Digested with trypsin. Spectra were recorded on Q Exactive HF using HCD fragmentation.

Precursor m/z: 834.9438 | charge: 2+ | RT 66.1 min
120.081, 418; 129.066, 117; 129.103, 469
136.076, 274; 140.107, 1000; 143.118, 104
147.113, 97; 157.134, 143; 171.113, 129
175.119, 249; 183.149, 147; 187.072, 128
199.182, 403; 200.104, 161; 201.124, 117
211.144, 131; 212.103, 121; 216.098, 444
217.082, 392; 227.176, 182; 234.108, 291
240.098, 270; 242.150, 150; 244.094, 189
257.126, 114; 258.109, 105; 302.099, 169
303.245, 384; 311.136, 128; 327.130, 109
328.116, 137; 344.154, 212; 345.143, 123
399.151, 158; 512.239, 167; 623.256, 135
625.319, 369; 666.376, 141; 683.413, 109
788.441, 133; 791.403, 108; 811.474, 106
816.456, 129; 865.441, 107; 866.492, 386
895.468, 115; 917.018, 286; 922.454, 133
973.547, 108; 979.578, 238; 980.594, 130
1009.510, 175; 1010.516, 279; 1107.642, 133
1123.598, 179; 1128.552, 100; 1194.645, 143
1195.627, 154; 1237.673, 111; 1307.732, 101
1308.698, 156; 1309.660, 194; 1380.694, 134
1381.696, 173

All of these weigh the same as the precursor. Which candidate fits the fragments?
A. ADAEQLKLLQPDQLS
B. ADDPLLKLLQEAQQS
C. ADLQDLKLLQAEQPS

Answer: B

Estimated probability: 99%
Marked peaks:
ion	m/z
y2	234.11
b2	187.07
b3	302.10
b4	399.15
b5	512.24
b6	625.32
b8	866.49
b9	979.58
b10	1107.64
b12	1307.73
y2-18	216.10
y2-17	217.08
y3-18	344.15
y3-17	345.14
internal DDP	328.12